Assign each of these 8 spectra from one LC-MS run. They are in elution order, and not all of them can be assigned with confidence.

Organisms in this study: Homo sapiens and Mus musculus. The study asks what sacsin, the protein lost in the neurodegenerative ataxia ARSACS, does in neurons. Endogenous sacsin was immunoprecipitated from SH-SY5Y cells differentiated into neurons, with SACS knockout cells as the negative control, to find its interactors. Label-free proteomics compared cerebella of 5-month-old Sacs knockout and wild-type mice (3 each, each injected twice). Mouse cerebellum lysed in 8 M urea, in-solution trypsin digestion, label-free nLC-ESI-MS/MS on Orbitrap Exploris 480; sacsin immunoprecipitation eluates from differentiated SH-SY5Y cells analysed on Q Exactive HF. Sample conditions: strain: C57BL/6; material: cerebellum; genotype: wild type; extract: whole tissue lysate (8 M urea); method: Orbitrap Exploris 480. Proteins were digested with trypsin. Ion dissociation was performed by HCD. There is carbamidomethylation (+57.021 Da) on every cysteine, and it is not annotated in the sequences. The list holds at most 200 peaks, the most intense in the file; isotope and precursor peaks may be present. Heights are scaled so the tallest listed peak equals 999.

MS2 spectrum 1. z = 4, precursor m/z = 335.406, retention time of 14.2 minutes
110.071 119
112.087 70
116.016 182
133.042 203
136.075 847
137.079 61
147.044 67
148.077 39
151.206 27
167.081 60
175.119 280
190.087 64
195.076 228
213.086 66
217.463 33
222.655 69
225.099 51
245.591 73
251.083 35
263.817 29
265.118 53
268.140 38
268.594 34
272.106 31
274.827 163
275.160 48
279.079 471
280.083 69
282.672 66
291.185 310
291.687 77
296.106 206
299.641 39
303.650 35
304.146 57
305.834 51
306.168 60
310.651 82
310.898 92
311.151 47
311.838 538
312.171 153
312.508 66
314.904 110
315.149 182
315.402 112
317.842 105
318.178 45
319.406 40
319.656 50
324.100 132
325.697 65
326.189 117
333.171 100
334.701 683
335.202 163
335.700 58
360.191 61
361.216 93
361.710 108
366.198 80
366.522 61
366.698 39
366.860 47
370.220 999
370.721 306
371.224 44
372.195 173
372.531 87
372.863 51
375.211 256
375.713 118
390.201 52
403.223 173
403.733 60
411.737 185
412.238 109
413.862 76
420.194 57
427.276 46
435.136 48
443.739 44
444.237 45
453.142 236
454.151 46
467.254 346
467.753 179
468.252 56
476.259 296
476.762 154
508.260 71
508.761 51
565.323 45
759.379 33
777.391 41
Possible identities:
#1 CYEM(ox)ASHLRR, probability 0.99
Modified residues: oxidation on M4
Marked peaks: [(110.071, "immonium H"), (112.087, "immonium R-NH3"), (133.042, "a1"), (136.075, "immonium Y"), (137.079, "immonium Y isotope"), (175.119, "y1"), (222.655, "y3++"), (225.099, "SH internal"), (282.672, "y4-NH3++"), (291.185, "y4++"), (291.687, "y4++ isotope"), (296.106, "a2"), (319.406, "prec-CH4SO++++"), (319.656, "prec-CH4SO++++ isotope"), (324.100, "b2"), (325.697, "y5-H2O++"), (326.189, "y5-NH3++"), (361.216, "y6-H2O++"), (361.710, "y6-NH3++"), (370.220, "y6++"), (370.721, "y6++ isotope"), (371.224, "y6++ 2nd isotope"), (411.737, "y7-CH4SO++"), (412.238, "y7-CH4SO++ isotope"), (427.276, "y3-NH3"), (435.136, "b3-H2O"), (443.739, "y7++"), (444.237, "y7++ isotope"), (453.142, "b3"), (476.259, "y8-CH4SO++"), (476.762, "y8-CH4SO++ isotope"), (508.260, "y8++"), (508.761, "y8++ isotope")]

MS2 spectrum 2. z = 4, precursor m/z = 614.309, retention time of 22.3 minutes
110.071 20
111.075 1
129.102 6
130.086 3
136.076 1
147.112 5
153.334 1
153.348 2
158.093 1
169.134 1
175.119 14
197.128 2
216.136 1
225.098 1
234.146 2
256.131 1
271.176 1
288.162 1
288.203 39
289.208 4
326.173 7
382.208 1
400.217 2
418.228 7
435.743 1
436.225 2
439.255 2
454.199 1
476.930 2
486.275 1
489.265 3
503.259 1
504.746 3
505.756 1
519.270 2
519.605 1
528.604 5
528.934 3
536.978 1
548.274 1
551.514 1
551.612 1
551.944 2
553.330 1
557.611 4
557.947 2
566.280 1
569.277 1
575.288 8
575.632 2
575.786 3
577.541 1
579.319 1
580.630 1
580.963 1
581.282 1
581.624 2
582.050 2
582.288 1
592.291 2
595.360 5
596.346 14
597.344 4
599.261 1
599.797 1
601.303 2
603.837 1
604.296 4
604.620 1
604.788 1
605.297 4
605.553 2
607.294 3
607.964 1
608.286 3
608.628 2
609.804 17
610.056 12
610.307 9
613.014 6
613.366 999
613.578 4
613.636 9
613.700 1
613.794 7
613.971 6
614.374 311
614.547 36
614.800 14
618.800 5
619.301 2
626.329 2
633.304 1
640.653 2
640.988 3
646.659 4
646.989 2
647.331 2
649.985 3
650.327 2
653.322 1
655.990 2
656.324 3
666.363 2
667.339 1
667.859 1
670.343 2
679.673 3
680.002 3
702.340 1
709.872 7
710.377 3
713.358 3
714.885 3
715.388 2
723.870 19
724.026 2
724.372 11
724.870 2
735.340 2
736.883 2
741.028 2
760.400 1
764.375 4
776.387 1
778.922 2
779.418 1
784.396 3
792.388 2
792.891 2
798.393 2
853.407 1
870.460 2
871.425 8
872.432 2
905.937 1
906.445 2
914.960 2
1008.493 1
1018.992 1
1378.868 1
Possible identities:
#1 ERASLASRYDSPLHSASHAPSSK, probability 0.99
Modified residues: none; Protein's organism: Mus musculus
Marked peaks: [(110.071, "immonium H"), (111.075, "immonium H isotope"), (129.102, "y1-H2O"), (130.086, "y1-NH3"), (136.076, "immonium Y"), (147.112, "y1"), (216.136, "y2-H2O"), (225.098, "HS internal"), (234.146, "y2"), (256.131, "APS internal"), (400.217, "y4-H2O"), (418.228, "y4"), (436.225, "y9++"), (489.265, "y5"), (504.746, "y10++"), (528.604, "b14+++"), (528.934, "b14+++ isotope"), (557.611, "b15+++"), (557.947, "b15+++ isotope"), (566.280, "b10-H2O++"), (575.288, "b10++"), (575.786, "b10++ isotope"), (580.630, "y16+++"), (580.963, "y16+++ isotope"), (581.282, "b16+++"), (582.050, "y22++++"), (601.303, "y12-NH3++"), (609.804, "y12++"), (610.056, "prec-NH3++++"), (610.307, "prec-NH3++++ isotope"), (618.800, "b11++"), (619.301, "b11++ isotope"), (626.329, "y6"), (633.304, "y18+++"), (653.322, "y13++"), (655.990, "b18+++"), (656.324, "b18+++ isotope"), (667.339, "b12++"), (679.673, "b19+++"), (680.002, "b19+++ isotope"), (702.340, "y14-NH3++"), (713.358, "y7"), (723.870, "b13++"), (724.372, "b13++ isotope"), (724.870, "b13++ 2nd isotope"), (741.028, "b21+++"), (784.396, "y8"), (792.388, "b14++"), (792.891, "b14++ isotope"), (853.407, "y9-H2O"), (871.425, "y9"), (872.432, "y9 isotope"), (905.937, "b17-H2O++"), (906.445, "b17-H2O++ isotope"), (914.960, "b17++"), (1008.493, "y10"), (1018.992, "b19++")]

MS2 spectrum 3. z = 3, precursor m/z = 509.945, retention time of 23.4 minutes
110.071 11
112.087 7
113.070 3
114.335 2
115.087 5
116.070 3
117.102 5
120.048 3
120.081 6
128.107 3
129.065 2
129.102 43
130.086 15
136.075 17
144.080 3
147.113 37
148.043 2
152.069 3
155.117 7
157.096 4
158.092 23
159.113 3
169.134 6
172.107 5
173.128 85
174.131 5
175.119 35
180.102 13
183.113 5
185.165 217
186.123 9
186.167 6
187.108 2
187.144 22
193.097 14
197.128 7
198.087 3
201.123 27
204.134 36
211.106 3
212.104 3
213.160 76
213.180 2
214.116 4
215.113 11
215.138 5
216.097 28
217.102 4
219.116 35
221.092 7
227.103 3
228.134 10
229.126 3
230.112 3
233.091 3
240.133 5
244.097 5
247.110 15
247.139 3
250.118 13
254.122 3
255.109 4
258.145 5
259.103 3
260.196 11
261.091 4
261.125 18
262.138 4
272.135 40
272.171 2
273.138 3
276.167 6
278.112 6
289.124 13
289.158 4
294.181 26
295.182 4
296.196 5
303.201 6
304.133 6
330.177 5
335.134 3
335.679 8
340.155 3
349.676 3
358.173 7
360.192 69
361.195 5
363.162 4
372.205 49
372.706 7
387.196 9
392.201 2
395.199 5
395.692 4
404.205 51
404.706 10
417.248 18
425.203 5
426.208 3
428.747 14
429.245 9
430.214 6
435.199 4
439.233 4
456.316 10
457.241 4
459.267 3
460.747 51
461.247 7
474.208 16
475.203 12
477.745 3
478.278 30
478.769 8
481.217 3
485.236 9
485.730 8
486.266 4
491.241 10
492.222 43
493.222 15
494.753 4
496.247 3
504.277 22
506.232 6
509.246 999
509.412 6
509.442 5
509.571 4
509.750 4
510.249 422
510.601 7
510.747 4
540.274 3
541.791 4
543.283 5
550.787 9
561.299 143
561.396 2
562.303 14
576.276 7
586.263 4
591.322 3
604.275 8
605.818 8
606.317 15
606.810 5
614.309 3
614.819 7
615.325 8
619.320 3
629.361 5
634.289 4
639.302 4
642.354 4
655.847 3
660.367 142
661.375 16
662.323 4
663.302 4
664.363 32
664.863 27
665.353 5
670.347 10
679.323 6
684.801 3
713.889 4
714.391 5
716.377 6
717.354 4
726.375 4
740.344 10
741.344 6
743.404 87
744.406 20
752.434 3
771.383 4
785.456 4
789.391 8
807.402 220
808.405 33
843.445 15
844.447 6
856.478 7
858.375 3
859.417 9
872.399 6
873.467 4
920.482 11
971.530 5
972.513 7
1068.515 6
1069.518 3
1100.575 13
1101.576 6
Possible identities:
#1 TVVQEKEEEPVIK, probability 0.90
Modified residues: none; Protein's organism: Mus musculus
Marked peaks: [(129.102, "y1-H2O"), (130.086, "y1-NH3"), (147.113, "y1"), (173.128, "a2"), (174.131, "a2 isotope"), (183.113, "b2-H2O"), (201.123, "b2"), (260.196, "y2"), (456.316, "y4"), (486.266, "y8++"), (504.277, "prec-NH3+++"), (540.274, "b5-NH3"), (541.791, "y9-H2O++"), (550.787, "y9++"), (576.276, "b10-H2O++"), (605.818, "y10-H2O++"), (606.317, "y10-NH3++"), (614.819, "y10++"), (615.325, "y10++ isotope"), (655.847, "y11-NH3++"), (664.363, "y11++"), (664.863, "y11++ isotope"), (713.889, "y12++"), (714.391, "y6"), (843.445, "y7"), (844.447, "y7 isotope"), (971.530, "y8"), (1100.575, "y9"), (1101.576, "y9 isotope")]
Further peaks fit a co-eluting peptide: VIM(ox)VGSGGVGK, 2+, precursor 510.28. Ions: y2 204.134, b2 213.160, y3 303.201, b3 360.192, y7 561.299, y8 660.367, b8 717.354, y9 807.402, y10 920.482

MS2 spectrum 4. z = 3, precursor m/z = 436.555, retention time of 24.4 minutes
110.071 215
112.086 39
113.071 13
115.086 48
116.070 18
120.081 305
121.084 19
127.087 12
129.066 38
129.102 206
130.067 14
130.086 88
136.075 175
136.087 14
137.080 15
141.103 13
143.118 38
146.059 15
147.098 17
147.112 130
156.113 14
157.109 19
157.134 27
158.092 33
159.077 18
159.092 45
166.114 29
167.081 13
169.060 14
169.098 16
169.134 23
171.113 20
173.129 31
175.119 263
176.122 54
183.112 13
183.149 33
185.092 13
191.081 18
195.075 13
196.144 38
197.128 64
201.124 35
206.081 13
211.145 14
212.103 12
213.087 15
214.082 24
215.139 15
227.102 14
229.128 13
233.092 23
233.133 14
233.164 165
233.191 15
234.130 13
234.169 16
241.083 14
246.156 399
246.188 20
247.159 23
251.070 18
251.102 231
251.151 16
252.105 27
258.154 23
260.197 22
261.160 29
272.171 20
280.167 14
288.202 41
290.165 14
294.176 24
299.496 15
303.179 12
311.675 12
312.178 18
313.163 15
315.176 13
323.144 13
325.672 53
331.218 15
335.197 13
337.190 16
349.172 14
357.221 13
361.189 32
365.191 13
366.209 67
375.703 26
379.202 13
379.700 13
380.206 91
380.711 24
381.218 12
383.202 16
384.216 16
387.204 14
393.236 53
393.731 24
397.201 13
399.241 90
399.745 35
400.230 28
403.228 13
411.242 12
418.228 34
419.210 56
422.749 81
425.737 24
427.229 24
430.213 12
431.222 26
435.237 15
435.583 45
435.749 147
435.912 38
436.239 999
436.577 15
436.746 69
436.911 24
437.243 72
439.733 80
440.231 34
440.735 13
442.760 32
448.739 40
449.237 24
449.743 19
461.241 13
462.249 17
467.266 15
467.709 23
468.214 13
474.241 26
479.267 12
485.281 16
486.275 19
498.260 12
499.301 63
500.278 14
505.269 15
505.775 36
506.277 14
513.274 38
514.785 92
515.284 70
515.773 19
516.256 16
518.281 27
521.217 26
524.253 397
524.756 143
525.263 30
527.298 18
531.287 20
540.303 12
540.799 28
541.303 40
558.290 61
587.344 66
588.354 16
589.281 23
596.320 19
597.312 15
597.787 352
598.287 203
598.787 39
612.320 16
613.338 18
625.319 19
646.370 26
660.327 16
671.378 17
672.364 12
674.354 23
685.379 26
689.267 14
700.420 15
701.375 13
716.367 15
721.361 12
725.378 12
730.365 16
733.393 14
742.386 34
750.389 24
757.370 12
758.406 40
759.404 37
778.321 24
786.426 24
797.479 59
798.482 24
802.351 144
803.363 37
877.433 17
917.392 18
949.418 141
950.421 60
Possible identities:
#1 LFLRQECDAR, probability 0.99
Modified residues: only the fixed ones
Marked peaks: [(112.086, "immonium R-NH3"), (120.081, "immonium F"), (121.084, "immonium F isotope"), (157.109, "y1-H2O"), (158.092, "y1-NH3"), (175.119, "y1"), (176.122, "y1 isotope"), (229.128, "y2-NH3"), (233.164, "a2"), (234.169, "a2 isotope"), (246.156, "y2"), (247.159, "y2 isotope"), (261.160, "b2"), (467.709, "y7++"), (468.214, "y7++ isotope"), (474.241, "b7++"), (521.217, "y4"), (524.253, "y8++"), (524.756, "y8++ isotope"), (525.263, "y8++ 2nd isotope"), (597.787, "y9++"), (598.287, "y9++ isotope"), (598.787, "y9++ 2nd isotope"), (778.321, "y6"), (917.392, "y7-NH3")]
Further peaks fit a co-eluting peptide: RVHMTWVQPR, 3+, precursor 437.24. Ions: y2 272.171, b3 393.236, y3 400.230, y4 499.301, b5 625.319, y5 685.379, y6 786.426

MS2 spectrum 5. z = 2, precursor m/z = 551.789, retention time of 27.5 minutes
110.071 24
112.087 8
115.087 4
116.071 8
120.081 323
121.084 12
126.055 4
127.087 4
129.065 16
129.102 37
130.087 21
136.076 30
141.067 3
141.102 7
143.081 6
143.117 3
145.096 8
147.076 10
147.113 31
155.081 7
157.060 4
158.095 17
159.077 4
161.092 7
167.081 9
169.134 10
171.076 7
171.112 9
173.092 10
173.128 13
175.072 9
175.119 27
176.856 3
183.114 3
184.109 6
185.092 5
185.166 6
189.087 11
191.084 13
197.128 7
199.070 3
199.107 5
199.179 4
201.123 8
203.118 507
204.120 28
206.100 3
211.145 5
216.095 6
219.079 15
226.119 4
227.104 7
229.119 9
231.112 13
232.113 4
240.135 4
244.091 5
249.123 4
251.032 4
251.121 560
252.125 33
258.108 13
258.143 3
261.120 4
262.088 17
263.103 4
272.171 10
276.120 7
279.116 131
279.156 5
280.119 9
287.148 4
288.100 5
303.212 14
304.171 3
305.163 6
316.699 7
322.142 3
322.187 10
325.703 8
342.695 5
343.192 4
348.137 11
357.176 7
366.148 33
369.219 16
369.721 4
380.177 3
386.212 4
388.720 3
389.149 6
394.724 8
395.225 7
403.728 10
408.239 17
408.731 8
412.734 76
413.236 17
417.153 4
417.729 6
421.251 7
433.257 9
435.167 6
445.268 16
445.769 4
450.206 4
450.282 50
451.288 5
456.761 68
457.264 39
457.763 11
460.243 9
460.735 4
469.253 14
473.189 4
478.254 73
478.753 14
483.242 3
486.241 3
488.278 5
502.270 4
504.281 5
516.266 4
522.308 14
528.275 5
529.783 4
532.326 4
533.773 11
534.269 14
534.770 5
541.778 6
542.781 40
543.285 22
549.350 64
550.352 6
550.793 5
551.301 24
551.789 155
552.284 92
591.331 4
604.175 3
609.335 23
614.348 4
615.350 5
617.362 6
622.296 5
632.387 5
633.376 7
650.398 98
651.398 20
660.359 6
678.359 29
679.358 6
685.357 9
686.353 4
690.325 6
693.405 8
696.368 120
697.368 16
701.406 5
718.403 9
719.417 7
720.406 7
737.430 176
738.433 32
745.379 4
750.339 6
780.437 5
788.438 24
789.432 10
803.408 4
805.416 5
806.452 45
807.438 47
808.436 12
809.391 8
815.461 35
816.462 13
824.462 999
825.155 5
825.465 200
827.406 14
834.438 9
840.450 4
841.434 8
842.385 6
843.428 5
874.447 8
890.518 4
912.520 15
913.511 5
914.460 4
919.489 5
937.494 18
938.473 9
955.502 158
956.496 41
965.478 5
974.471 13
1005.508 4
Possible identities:
#1 FMSSTVFRK, probability 0.99
Modified residues: none; Protein's organism: Mus musculus
Marked peaks: [(112.087, "immonium R-NH3"), (120.081, "immonium F"), (121.084, "immonium F isotope"), (129.102, "y1-H2O"), (130.087, "y1-NH3"), (147.076, "SS-CO internal"), (147.113, "y1"), (157.060, "SS-H2O internal"), (161.092, "ST-CO internal"), (171.076, "ST-H2O internal"), (173.128, "TV-CO internal"), (175.072, "SS internal"), (183.114, "TV-H2O internal"), (189.087, "ST internal"), (191.084, "MS-CO internal"), (201.123, "TV internal"), (219.079, "MS internal"), (251.121, "a2"), (252.125, "a2 isotope"), (258.108, "SST-H2O internal"), (276.120, "SST internal"), (279.116, "b2"), (280.119, "b2 isotope"), (303.212, "y2"), (316.699, "y5-H2O++"), (325.703, "y5++"), (348.137, "b3-H2O"), (366.148, "b3"), (369.219, "y6++"), (369.721, "y6++ isotope"), (403.728, "y7-H2O++"), (412.734, "y7++"), (413.236, "y7++ isotope"), (433.257, "y3-NH3"), (435.167, "b4-H2O"), (450.282, "y3"), (451.288, "y3 isotope"), (469.253, "y8-H2O++"), (478.254, "y8++"), (478.753, "y8++ isotope"), (532.326, "y4-NH3"), (542.781, "prec-H2O++"), (543.285, "prec-H2O++ isotope"), (549.350, "y4"), (550.352, "y4 isotope"), (551.789, "prec++"), (632.387, "y5-H2O"), (633.376, "y5-NH3"), (650.398, "y5"), (651.398, "y5 isotope"), (719.417, "y6-H2O"), (720.406, "y6-NH3"), (737.430, "y6"), (738.433, "y6 isotope"), (806.452, "y7-H2O"), (807.438, "y7-NH3"), (808.436, "y7-NH3 isotope"), (824.462, "y7"), (825.465, "y7 isotope"), (937.494, "y8-H2O"), (938.473, "y8-NH3"), (955.502, "y8")]

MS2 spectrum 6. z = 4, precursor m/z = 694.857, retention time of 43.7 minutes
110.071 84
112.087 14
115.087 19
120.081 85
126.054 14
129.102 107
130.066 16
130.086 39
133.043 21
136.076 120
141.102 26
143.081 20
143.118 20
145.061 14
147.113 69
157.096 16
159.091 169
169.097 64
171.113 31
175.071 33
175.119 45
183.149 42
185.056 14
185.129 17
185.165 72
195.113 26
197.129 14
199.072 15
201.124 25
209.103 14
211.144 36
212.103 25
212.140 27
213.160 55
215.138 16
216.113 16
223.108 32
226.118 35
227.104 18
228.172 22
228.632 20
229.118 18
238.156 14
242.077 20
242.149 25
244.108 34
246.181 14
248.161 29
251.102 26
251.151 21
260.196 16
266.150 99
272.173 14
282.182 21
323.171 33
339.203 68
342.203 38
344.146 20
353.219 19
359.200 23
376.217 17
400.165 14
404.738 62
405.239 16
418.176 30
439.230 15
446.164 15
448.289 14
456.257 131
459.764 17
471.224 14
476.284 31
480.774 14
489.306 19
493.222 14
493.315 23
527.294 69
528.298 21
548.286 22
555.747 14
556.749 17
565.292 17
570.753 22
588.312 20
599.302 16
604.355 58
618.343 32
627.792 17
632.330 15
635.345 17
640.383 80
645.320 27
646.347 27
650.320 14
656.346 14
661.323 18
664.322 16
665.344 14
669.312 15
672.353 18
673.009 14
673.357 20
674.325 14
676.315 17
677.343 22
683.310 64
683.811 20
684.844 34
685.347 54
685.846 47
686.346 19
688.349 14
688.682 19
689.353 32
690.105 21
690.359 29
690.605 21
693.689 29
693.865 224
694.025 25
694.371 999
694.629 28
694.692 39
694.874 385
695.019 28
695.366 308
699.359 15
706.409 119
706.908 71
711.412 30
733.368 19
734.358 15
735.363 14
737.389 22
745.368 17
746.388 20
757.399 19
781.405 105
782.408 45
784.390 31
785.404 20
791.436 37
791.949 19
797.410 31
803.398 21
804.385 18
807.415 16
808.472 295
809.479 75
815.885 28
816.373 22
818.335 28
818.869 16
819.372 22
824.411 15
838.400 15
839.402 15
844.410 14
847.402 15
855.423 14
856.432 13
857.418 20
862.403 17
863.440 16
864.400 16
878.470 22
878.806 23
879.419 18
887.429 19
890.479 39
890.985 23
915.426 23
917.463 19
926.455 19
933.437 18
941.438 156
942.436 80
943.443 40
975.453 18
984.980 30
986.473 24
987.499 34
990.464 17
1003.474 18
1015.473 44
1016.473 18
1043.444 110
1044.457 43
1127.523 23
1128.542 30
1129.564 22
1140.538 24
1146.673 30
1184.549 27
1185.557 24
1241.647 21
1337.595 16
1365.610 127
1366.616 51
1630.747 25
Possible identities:
#1 YSEATEHPGAPPQPPAPLQPALAPPSR, probability 0.99
Modified residues: none; Protein's organism: Mus musculus
Marked peaks: [(110.071, "immonium H"), (112.087, "immonium R-NH3"), (136.076, "immonium Y"), (175.119, "y1"), (223.108, "a2"), (226.118, "PGA internal"), (228.632, "y4++"), (251.102, "b2"), (266.150, "APP internal"), (282.182, "APL internal"), (323.171, "PPQ internal"), (339.203, "PLQ internal"), (353.219, "PALA internal"), (359.200, "y3"), (404.738, "y8++"), (405.239, "y8++ isotope"), (439.230, "y4-NH3"), (456.257, "y4"), (459.764, "y9-H2O++"), (527.294, "y5"), (528.298, "y5 isotope"), (548.286, "PGAPPQ internal"), (570.753, "b11++"), (588.312, "PPQPPA internal"), (632.330, "y25++++"), (640.383, "y6"), (683.310, "b13++"), (683.811, "b13++ isotope"), (690.605, "prec-NH3++++"), (706.409, "y14++"), (706.908, "y14++ isotope"), (711.412, "y7"), (791.436, "y8-NH3"), (808.472, "y8"), (809.479, "y8 isotope"), (815.885, "b16++"), (818.335, "b7"), (864.400, "b17++"), (984.980, "b19++"), (1043.444, "b10"), (1146.673, "y11"), (1365.610, "b13"), (1366.616, "b13 isotope"), (1630.747, "b16")]

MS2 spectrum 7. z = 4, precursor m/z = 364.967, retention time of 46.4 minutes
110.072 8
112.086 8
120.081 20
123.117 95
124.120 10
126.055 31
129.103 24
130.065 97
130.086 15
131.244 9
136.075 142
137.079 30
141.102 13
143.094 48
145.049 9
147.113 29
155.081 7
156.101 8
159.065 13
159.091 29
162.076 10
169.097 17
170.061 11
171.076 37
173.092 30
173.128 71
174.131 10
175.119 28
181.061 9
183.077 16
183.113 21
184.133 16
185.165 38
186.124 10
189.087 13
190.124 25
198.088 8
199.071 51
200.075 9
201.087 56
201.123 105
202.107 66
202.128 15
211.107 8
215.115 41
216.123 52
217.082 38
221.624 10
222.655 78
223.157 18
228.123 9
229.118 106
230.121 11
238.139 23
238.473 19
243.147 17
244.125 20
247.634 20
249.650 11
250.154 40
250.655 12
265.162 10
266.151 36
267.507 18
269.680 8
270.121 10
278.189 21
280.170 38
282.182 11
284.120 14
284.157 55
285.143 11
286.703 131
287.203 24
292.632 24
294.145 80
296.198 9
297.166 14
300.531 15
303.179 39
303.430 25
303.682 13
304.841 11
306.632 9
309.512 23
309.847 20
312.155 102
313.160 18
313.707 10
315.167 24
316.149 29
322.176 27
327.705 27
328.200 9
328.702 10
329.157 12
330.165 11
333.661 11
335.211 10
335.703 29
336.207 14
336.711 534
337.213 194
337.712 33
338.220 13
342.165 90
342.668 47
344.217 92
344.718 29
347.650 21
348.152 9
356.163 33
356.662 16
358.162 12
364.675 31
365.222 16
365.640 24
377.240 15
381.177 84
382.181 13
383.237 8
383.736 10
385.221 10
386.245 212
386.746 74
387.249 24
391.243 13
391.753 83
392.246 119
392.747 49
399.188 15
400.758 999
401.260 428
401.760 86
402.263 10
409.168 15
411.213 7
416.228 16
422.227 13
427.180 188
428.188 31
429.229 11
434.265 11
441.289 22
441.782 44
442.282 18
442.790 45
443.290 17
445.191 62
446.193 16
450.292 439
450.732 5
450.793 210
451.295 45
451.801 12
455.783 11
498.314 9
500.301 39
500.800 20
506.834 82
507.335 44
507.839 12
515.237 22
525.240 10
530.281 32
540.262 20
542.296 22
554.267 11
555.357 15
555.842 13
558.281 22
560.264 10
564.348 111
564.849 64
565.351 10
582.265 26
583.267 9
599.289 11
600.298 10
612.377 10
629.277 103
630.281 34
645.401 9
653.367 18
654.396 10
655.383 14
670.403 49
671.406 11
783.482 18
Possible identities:
#1 ESIDLVLDRIRK, probability 0.99
Modified residues: none
Marked peaks: [(112.086, "immonium R-NH3"), (129.103, "y1-H2O"), (130.086, "y1-NH3"), (147.113, "y1"), (173.128, "SI-CO internal"), (174.131, "SI-CO internal isotope"), (183.113, "SI-H2O internal"), (189.087, "a2"), (199.071, "b2-H2O"), (200.075, "b2-H2O isotope"), (201.123, "SI internal"), (202.128, "SI internal isotope"), (217.082, "b2"), (229.118, "ID internal"), (230.121, "ID internal isotope"), (267.507, "y6+++"), (278.189, "y4-NH3++"), (286.703, "y4++"), (287.203, "y4++ isotope"), (300.531, "y7+++"), (312.155, "b3-H2O"), (313.160, "b3-H2O isotope"), (316.149, "SID internal"), (330.165, "b3"), (335.211, "y5-H2O++"), (335.703, "y5-NH3++"), (336.207, "y5-NH3++ isotope"), (344.217, "y5++"), (344.718, "y5++ isotope"), (385.221, "LDR internal"), (391.753, "y6-H2O++"), (392.246, "y6-NH3++"), (392.747, "y6-NH3++ isotope"), (400.758, "y6++"), (401.260, "y6++ isotope"), (401.760, "y6++ 2nd isotope"), (402.263, "y6++ 3rd isotope"), (427.180, "b4-H2O"), (428.188, "b4-H2O isotope"), (441.289, "y7-H2O++"), (441.782, "y7-NH3++"), (442.282, "y7-NH3++ isotope"), (445.191, "b4"), (446.193, "b4 isotope"), (450.292, "y7++"), (450.793, "y7++ isotope"), (451.295, "y7++ 2nd isotope"), (451.801, "y7++ 3rd isotope"), (506.834, "y8++"), (507.335, "y8++ isotope"), (507.839, "y8++ 2nd isotope"), (530.281, "a5"), (540.262, "b5-H2O"), (558.281, "b5"), (564.348, "y9++"), (564.849, "y9++ isotope"), (565.351, "y9++ 2nd isotope"), (612.377, "y10-NH3++"), (670.403, "y5-NH3"), (671.406, "y5-NH3 isotope"), (783.482, "y6-NH3")]

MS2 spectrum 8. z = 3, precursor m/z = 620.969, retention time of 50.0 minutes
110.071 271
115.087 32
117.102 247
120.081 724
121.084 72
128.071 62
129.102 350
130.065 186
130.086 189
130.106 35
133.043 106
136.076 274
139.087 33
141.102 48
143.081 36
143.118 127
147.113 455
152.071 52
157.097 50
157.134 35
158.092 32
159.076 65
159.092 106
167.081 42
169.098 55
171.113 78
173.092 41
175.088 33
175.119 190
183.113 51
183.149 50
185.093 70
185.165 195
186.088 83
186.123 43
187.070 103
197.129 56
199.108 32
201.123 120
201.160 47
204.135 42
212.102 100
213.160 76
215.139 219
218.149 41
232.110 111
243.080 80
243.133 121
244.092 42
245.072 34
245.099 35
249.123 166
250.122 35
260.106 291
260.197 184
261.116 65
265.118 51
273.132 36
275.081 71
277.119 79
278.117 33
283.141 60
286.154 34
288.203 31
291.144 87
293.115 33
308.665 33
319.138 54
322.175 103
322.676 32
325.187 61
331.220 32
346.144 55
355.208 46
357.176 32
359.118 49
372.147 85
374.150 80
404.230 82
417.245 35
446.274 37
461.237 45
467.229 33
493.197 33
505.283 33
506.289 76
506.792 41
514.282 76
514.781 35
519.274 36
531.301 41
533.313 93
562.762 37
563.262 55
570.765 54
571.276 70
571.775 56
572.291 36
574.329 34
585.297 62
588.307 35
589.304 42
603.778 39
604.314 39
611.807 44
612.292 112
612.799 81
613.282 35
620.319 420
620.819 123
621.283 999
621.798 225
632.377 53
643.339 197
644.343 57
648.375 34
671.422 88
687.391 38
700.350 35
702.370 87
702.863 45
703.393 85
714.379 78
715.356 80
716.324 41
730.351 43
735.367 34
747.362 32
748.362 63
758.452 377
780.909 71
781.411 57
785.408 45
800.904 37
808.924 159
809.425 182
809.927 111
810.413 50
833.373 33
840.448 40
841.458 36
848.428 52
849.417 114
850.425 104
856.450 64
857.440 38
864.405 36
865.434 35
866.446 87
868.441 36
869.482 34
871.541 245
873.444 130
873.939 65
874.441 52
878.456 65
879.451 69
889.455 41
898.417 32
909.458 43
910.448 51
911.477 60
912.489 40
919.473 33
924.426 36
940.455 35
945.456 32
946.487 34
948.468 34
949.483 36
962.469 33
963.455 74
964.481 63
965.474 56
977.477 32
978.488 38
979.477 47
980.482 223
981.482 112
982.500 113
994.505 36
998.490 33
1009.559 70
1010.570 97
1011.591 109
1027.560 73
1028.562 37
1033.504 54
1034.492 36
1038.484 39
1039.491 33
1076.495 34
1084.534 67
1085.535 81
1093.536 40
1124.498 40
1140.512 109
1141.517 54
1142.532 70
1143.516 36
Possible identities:
#1 GGGFLPM(ox)TPMAAAPEGNVK, probability 0.65
#2 GGGFLPMTPM(ox)AAAPEGNVK, probability 0.20
Marked peaks for the first candidate: [(120.081, "immonium F"), (121.084, "immonium F isotope"), (129.102, "y1-H2O"), (130.086, "y1-NH3"), (130.106, "y1-H2O isotope"), (147.113, "y1"), (291.144, "a4"), (319.138, "b4"), (322.175, "y6++"), (322.676, "y6++ isotope"), (417.245, "y4"), (643.339, "y6"), (644.343, "y6 isotope"), (714.379, "y7"), (715.356, "y14++"), (785.408, "y8"), (810.413, "b9-CH4SO"), (856.450, "y9"), (1076.495, "b11"), (1084.534, "y11"), (1085.535, "y11 isotope")]